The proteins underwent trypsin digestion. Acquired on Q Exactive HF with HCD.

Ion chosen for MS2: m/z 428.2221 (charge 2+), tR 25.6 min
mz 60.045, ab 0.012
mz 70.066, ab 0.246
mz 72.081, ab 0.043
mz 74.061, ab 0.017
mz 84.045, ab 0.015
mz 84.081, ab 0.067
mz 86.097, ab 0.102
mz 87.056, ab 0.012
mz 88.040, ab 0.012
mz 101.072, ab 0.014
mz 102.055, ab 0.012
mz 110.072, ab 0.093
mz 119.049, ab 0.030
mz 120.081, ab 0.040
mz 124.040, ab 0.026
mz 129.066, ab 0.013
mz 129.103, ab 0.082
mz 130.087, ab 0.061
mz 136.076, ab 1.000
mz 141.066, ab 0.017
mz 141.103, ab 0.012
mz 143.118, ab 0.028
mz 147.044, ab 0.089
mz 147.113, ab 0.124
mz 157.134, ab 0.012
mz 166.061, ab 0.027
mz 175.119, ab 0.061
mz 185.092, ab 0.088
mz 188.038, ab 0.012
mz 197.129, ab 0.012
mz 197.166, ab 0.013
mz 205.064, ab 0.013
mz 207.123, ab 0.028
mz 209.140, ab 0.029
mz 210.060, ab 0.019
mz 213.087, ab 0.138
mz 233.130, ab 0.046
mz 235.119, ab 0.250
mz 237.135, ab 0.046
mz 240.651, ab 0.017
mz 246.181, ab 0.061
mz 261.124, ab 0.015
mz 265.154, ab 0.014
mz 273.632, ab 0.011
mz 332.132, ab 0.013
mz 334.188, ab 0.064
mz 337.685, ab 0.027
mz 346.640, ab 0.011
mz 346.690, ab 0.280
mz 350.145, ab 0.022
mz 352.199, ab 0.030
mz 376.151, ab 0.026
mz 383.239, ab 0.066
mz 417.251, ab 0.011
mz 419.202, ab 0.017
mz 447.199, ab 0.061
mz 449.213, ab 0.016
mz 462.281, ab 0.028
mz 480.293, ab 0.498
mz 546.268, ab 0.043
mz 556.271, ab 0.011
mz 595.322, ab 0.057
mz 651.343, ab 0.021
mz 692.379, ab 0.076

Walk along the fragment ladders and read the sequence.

Precursor: m/z 428.2221; charge: 2+; neutral mass: 854.430 Da.

y ladder, starting at 19.018 for water plus a proton, read from the C-terminus:
y1 147.113: +128.095 = K
y2 246.181: +99.068 = V
y3 383.239: +137.058 = H
y4 480.293: +97.054 = P
y5 595.322: +115.029 = D
y6 692.379: +97.057 = P
Delta (MH+ - last y): 163.06 = Y

b ladder (N-terminus first), start = proton (1.007):
b2 261.124: +260.117 = perhaps L/I + M(+15.99), or P + Y (order unknown)
b3 376.151: +115.027 = D

We match the spectrum to YPDPHVK, calculated mass 854.429 Da.

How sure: very strong
Interpreted peaks:
imm P 70.066
imm V 72.081
imm K-NH3 84.081
imm D 88.040
imm H 110.072
y1-H2O 129.103
y1-NH3 130.087
imm Y 136.076
y1 147.113
PD-CO internal 185.092
PH-CO internal 207.123
HV-CO internal 209.140
PD internal 213.087
a2 233.130
PH internal 235.119
HV internal 237.135
y4 2+ 240.651
y2 246.181
b2 261.124
PHV internal 334.188
y6-H2O 2+ 337.685
y6 2+ 346.690
DPH internal 350.145
b3 376.151
y3 383.239
PDPH internal 447.199
DPHV internal 449.213
y4-H2O 462.281
y4 480.293
PDPHV internal 546.268
y5 595.322
y6 692.379